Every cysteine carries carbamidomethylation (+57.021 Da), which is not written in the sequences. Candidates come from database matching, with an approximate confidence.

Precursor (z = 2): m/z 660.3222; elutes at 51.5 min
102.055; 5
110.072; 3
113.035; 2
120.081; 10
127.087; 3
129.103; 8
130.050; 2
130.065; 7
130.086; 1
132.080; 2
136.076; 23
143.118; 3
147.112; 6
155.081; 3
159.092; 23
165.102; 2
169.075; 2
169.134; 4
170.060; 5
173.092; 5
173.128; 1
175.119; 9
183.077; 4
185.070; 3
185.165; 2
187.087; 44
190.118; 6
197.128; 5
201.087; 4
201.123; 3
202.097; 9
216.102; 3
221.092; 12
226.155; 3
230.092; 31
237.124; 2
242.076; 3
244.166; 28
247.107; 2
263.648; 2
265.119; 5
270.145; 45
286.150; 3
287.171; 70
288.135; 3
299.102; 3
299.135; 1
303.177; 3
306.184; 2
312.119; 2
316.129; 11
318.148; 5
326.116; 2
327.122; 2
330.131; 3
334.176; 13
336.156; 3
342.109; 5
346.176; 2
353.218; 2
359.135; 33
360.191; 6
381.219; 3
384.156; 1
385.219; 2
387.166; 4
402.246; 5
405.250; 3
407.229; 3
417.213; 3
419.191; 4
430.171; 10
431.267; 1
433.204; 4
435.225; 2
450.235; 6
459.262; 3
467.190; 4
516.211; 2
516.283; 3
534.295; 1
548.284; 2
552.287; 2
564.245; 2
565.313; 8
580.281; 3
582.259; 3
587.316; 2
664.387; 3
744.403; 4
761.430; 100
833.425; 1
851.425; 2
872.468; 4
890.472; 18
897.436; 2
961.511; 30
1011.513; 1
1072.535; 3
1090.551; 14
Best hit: (+43.01)-WEAEPVYVQR - 0.90
Modifications: carbamylation on the N-terminus; Molecular formula: C60H86N16O18; Theoretical neutral mass: 1318.6306 Da; Precursor mass error: -0.6 ppm; Cleavages seen: 8 of 9; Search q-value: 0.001; From protein: Zinc-alpha-2-glycoprotein (AZGP1, P25311); Taxon: Homo sapiens
Interpreted peaks:
y1 +R 175.119
y2 +Q 303.177
y3 +V 402.246
y4 +Y 565.313
y6 +PV 761.430
y6^2+ 381.219
y7 +E 890.472
y8 +A 961.511
y9 +E 1090.551
b1 +(+43.01)-W 230.092
b2 +E 359.135
b3 +A 430.171
y2-NH3 286.150
y3-NH3 385.219
y4-NH3 548.284
y6-NH3 744.403
y7-H2O 872.468
y9-H2O 1072.535
a1 202.097
int PV-CO 169.134
int EA-CO 173.092
int EA-H2O 183.077
int PV 197.128
int EA 201.087
int EAE-H2O 312.119
int EAE 330.131
int PVY 360.191
int PVYV 459.262
int PVYVQ 587.316
immonium E 102.055
immonium Y 136.076
immonium W 159.092

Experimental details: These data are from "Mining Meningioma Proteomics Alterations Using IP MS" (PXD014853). Sample: Homo sapiens. The sample: material: brain tumor tissue lysate; treatment: immunoprecipitation with anti-ANXA2 antibody; extract: ANXA2 immunoprecipitate, SDS-PAGE separated. Cleaved with trypsin. The instrument was Q Exactive, and the fragmentation method was HCD.